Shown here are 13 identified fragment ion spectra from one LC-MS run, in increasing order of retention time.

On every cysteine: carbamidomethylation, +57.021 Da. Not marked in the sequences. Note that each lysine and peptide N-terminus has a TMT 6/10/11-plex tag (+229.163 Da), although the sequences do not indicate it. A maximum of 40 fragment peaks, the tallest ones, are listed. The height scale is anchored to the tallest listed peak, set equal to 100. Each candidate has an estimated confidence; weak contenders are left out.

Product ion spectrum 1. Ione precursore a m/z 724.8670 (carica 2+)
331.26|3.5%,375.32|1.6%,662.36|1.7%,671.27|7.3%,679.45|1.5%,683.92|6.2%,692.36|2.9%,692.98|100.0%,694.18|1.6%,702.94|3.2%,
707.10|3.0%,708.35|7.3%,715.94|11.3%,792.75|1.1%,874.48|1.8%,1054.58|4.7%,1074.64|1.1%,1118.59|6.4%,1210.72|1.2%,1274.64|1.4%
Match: TPM[Oxidation]PSSVEAER
Confidence: very likely
Alternative assignments: none in contention
Mods: oxidation on M3
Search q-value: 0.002
Assigned peaks: b1 at 331.26 | y3 at 375.32 | precursor-H2O++ at 715.94 | y8 at 874.48 | b8 at 1074.64 | y10 at 1118.59 | b10 at 1274.64

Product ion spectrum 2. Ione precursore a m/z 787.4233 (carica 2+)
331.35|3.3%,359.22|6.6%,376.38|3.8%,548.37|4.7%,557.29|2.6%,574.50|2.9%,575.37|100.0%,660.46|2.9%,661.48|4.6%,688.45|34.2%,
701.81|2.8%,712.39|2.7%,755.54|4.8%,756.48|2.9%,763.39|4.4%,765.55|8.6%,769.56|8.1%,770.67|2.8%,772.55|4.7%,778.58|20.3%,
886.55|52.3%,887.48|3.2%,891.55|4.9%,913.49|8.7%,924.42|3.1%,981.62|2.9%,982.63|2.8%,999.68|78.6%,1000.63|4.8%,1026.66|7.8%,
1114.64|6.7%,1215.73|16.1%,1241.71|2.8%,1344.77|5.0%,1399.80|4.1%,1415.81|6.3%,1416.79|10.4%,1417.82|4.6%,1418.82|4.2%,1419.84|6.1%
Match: ETDIPQLSQASR
Confidence: near certain
Alternative assignments: none in contention
Mods: only the fixed ones
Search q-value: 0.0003
Assigned peaks: b1 at 359.22 | y5 at 548.37 | b3-H2O at 557.29 | b3 at 575.37 | a4 at 660.46 | y6 at 661.48 | b4 at 688.45 | y7-NH3 at 772.55 | precursor-H2O++ at 778.58 | y8 at 886.55 | y8 isotope at 887.48 | b6 at 913.49 | y9-H2O at 981.62 | y9 at 999.68 | y9 isotope at 1000.63 | b7 at 1026.66 | y10 at 1114.64 | y11 at 1215.73 | b9 at 1241.71 | b11 at 1399.80

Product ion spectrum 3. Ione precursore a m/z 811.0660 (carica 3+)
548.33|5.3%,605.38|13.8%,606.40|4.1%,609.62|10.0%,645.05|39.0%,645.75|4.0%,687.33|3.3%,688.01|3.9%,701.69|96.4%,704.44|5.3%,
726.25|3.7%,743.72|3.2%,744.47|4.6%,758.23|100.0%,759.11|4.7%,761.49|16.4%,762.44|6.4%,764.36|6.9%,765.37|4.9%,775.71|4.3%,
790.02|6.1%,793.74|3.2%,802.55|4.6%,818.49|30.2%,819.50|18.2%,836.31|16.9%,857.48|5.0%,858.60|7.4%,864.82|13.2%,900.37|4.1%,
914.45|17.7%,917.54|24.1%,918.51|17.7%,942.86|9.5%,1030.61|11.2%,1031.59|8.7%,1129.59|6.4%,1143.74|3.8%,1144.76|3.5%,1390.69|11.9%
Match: AM[Oxidation]AHCGSQEALIVGGVGCNVR
Confidence: very likely
Alternative assignments: none in contention
Mods: oxidation on M2
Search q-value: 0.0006
Assigned peaks: y4 at 548.33 | y5 at 605.38 | y5 isotope at 606.40 | b9++ at 609.62 | b10++ at 645.05 | y6-NH3 at 687.33 | b11++ at 701.69 | y6 at 704.44 | y7-NH3 at 744.47 | b12++ at 758.23 | y7 at 761.49 | y7 isotope at 762.44 | y8 at 818.49 | y8 isotope at 819.50 | b14++ at 836.31 | b15++ at 864.82 | b16++ at 914.45 | y9 at 917.54 | y9 isotope at 918.51 | b17++ at 942.86 | y10 at 1030.61 | y10 isotope at 1031.59 | y11 at 1143.74 | y11 isotope at 1144.76

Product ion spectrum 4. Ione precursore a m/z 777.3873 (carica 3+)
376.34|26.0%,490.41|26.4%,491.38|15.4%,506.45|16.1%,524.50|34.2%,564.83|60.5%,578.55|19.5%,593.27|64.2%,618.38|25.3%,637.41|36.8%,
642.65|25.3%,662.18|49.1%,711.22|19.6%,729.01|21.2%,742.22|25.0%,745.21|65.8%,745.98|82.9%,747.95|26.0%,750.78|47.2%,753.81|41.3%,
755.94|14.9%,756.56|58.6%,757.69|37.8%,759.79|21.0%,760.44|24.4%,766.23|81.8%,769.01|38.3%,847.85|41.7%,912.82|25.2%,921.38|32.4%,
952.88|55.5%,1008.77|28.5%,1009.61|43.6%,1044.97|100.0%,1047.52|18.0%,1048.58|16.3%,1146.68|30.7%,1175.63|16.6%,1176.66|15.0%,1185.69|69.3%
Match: ISENM[Oxidation]NLQFENQM[Oxidation]NK
Confidence: very likely
Alternative assignments: none in contention
Mods: oxidation on M5 and oxidation on M13
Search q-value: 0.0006
Assigned peaks: y1 at 376.34 | y2 at 490.41 | b7++ at 524.50 | y7++ at 578.55 | y3 at 637.41 | y8++ at 642.65 | b9++ at 662.18 | y10++ at 755.94 | b12++ at 847.85 | b13++ at 921.38 | y6 at 1008.77 | b7 at 1047.52 | b8 at 1175.63 | b8 isotope at 1176.66

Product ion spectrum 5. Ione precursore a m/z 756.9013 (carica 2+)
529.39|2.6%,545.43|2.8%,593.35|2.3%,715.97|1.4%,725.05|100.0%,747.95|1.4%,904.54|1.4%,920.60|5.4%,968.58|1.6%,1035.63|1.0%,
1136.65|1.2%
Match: M[Oxidation]TDVFEGSIIR
Confidence: very likely
Alternative assignments: none in contention
Mods: oxidation on M1
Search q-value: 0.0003
Assigned peaks: y5 at 545.43 | b3 at 593.35 | y8 at 920.60 | b6 at 968.58 | y9 at 1035.63 | y10 at 1136.65

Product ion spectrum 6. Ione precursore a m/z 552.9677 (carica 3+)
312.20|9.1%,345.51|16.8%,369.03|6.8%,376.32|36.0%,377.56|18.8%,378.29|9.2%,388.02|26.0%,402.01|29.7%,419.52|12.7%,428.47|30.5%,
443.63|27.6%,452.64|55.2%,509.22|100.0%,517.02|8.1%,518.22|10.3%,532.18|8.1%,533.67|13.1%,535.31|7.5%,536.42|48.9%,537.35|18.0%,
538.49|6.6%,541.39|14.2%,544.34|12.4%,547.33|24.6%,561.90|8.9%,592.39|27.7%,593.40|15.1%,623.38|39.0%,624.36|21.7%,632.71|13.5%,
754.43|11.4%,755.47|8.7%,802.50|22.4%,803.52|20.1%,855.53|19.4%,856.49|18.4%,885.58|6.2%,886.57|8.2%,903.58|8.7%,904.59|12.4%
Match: SFQPITMSCK
Confidence: near certain
Alternative assignments: none in contention
Mods: only the fixed ones
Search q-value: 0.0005
Assigned peaks: y3++ at 312.20 | y1 at 376.32 | b5++ at 402.01 | y5++ at 428.47 | b6++ at 452.64 | y7++ at 533.67 | y2 at 536.42 | y2 isotope at 537.35 | precursor-H2O+++ at 547.33 | b3 at 592.39 | y3 at 623.38 | y4 at 754.43 | b5 at 802.50 | y5 at 855.53 | b6-H2O at 885.58 | b6 at 903.58

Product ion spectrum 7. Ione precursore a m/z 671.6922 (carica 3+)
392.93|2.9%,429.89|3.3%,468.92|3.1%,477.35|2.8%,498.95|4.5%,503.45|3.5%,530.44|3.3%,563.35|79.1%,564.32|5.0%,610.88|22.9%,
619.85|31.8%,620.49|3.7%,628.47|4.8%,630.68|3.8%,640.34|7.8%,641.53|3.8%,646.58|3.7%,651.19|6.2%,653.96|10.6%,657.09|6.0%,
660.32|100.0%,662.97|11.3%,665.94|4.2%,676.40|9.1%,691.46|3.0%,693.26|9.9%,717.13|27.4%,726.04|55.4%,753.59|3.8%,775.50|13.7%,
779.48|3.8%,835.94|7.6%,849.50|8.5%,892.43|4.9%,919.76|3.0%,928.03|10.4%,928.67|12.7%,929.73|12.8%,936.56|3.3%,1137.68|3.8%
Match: VFTNSASSNTVLPYQR
Confidence: very likely
Alternative assignments: none in contention
Mods: only the fixed ones
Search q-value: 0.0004
Assigned peaks: b8-H2O++ at 503.45 | y9-H2O++ at 530.44 | y4 at 563.35 | y4 isotope at 564.32 | b10-H2O++ at 610.88 | b10++ at 619.85 | b11-H2O++ at 660.32 | y5 at 676.40 | b4 at 691.46 | b12-H2O++ at 717.13 | b12++ at 726.04 | y6 at 775.50 | b6 at 849.50 | b7 at 936.56 | b9 at 1137.68

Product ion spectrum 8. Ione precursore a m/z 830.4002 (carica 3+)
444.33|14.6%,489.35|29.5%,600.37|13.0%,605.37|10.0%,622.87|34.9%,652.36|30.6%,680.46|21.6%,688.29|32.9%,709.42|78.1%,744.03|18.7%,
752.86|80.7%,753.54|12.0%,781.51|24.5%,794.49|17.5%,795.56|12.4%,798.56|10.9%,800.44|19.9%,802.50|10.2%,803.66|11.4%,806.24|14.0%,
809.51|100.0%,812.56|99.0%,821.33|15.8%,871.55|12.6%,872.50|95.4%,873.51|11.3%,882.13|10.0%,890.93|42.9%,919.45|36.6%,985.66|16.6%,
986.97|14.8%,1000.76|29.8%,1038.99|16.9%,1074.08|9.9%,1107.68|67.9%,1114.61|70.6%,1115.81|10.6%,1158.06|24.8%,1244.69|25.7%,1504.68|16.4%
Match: TINQGQEDEMEIYGYNLSR
Confidence: near certain
Alternative assignments: none in contention
Mods: only the fixed ones
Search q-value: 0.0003
Assigned peaks: b2 at 444.33 | y4 at 489.35 | b9++ at 622.87 | y5 at 652.36 | b10++ or y11++ at 688.29 | y6 at 709.42 | b11-H2O++ at 744.03 | b11++ at 752.86 | b12-H2O++ at 800.44 | b12++ at 809.51 | b6 at 871.55 | y7 at 872.50 | y7 isotope at 873.51 | b13-H2O++ at 882.13 | b13++ at 890.93 | b14++ at 919.45 | y8 at 985.66 | y9 or b17++ at 1114.61 | b18++ at 1158.06 | b9 at 1244.69 | b11 at 1504.68

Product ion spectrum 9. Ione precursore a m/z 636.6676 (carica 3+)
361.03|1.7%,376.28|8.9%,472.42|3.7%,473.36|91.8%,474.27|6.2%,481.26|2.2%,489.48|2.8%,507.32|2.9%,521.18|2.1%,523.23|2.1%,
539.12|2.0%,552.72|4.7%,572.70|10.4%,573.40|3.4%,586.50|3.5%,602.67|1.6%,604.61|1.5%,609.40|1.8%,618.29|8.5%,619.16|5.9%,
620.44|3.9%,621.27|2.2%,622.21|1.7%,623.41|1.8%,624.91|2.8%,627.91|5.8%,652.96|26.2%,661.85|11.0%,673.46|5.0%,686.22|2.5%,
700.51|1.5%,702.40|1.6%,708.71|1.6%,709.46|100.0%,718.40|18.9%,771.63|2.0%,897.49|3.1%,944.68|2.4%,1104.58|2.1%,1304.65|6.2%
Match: EDVLEECMSLPK
Confidence: near certain
Alternative assignments: none in contention
Mods: only the fixed ones
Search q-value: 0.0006
Assigned peaks: y1 at 376.28 | y2 at 473.36 | b7++ at 552.72 | b3 at 573.40 | y3 at 586.50 | b8++ at 618.29 | b9-H2O++ at 652.96 | b9++ at 661.85 | y4 at 673.46 | b10-H2O++ at 709.46 | b7 at 1104.58 | b9-H2O at 1304.65

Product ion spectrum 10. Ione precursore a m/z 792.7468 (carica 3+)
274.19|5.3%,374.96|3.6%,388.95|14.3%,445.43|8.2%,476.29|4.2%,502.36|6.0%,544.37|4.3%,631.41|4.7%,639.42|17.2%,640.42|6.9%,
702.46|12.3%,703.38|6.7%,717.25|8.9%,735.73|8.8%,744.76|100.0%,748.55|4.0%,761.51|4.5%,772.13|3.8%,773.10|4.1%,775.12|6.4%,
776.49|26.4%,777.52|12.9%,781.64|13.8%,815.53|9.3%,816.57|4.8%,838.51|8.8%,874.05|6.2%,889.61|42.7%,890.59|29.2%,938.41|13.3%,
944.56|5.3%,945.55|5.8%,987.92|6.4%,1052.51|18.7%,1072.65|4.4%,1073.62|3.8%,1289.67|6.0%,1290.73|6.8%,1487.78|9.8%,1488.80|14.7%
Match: VFYHLPTGCQEIAEVEVR
Confidence: near certain
Alternative assignments: none in contention
Mods: only the fixed ones
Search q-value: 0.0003
Assigned peaks: y2 at 274.19 | b4++ at 388.95 | b5++ at 445.43 | b2 at 476.29 | y4 at 502.36 | b7++ at 544.37 | y5 at 631.41 | b3 at 639.42 | b3 isotope at 640.42 | y6 at 702.46 | y6 isotope at 703.38 | b10++ at 717.25 | y13-H2O++ or y13-NH3++ at 735.73 | y13++ at 744.76 | a4 at 748.55 | b4 at 776.49 | b4 isotope at 777.52 | b11++ at 781.64 | y7 at 815.53 | y7 isotope at 816.57 | b5 at 889.61 | b5 isotope at 890.59 | b14++ at 938.41 | y8 at 944.56 | b16++ at 1052.51 | y9 at 1072.65 | y9 isotope at 1073.62 | y11 at 1289.67 | y13 at 1487.78

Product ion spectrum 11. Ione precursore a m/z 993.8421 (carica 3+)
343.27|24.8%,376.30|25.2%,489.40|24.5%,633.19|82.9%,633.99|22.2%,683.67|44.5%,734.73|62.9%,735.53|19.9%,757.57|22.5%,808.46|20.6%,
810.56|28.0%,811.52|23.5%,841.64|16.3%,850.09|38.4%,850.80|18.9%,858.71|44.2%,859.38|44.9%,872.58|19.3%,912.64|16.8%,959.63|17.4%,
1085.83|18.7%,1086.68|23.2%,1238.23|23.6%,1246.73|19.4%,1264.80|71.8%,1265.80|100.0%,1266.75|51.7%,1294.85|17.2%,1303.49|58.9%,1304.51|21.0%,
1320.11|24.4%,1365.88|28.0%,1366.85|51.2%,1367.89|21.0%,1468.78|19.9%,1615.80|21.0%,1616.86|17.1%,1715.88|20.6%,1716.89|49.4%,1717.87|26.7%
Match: LPSSSGNSSSGNYFTPQQTSSFLK
Confidence: very likely
Alternative assignments: none in contention
Mods: only the fixed ones
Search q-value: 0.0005
Assigned peaks: b1 at 343.27 | y1 at 376.30 | y2 at 489.40 | y9++ at 633.19 | y10++ at 683.67 | b13++ at 734.73 | y5 at 810.56 | b15++ at 858.71 | b7 at 872.58 | b8 at 959.63 | b19++ at 1085.83 | y9 at 1264.80 | y10 at 1365.88 | b15 at 1715.88

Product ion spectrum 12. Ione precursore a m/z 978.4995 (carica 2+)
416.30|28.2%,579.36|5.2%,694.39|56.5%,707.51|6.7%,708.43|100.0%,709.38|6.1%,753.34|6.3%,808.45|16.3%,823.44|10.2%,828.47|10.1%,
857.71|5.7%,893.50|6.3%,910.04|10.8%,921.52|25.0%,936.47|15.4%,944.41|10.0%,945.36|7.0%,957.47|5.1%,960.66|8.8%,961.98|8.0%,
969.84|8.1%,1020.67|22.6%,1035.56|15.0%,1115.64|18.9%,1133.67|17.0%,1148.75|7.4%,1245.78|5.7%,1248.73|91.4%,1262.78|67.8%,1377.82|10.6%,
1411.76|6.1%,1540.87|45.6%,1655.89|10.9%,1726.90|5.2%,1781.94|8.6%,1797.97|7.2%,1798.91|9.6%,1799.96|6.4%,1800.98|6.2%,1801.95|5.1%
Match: ADYDNLVLDYEQLR
Confidence: near certain
Alternative assignments: none in contention
Mods: only the fixed ones
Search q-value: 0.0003
Assigned peaks: y3 or b2 at 416.30 | b3 at 579.36 | b4 at 694.39 | y5 at 708.43 | y5 isotope at 709.38 | b5 at 808.45 | y6 at 823.44 | y13++ at 828.47 | a6 at 893.50 | b6 at 921.52 | y7 at 936.47 | precursor-H2O++ at 969.84 | b7 at 1020.67 | y8 at 1035.56 | b8-H2O at 1115.64 | b8 at 1133.67 | y9 at 1148.75 | y10-NH3 at 1245.78 | b9 at 1248.73 | y10 at 1262.78 | y11 at 1377.82 | b10 at 1411.76 | y12 at 1540.87 | y13 at 1655.89 | b13 at 1781.94

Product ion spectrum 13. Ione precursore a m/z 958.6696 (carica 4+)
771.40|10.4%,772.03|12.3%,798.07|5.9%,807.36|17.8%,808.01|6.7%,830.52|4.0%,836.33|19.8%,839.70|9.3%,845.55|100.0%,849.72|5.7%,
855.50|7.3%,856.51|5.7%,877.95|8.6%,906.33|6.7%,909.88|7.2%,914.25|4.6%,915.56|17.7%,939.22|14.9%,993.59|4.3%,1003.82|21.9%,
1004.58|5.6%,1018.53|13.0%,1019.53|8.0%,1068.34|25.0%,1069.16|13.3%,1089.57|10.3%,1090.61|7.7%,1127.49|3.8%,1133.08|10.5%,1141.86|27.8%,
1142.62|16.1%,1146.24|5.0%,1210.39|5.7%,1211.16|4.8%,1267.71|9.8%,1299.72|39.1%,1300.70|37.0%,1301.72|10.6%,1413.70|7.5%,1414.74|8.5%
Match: QADRDWYMMDEGYDEFHNPLAYSSEDYVR
Confidence: very likely
Alternative assignments: none in contention
Mods: only the fixed ones
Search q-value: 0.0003
Assigned peaks: b10++ at 771.40 | b17+++ at 807.36 | b11++ at 836.33 | y14++ at 849.72 | y7 at 855.50 | y15++ at 914.25 | b14++ at 1003.82 | y8 at 1018.53 | y8 isotope at 1019.53 | b15++ at 1068.34 | y9 at 1089.57 | y9 isotope at 1090.61 | b16++ at 1141.86 | y19++ at 1146.24 | b17++ at 1210.39 | y11 at 1299.72 | y11 isotope at 1300.70 | y12 at 1413.70

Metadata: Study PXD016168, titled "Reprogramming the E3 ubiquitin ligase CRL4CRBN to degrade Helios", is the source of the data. The sample material stems from Homo sapiens. Recorded for this sample: run type: fraction series; strain: Jurkat; material: cells; health: T-cell acute lymphoblastic leukemia cell line; time: 4 hours; tmt channels: vehicle (DMSO) x3, ALV1 1 µM, ALV2 1 µM; fraction: 13. The protease used was trypsin. The mass spectrometer used was Orbitrap Fusion Lumos, with CID as the fragmentation method. MS2 resolution: low (0.5 m/z tolerance).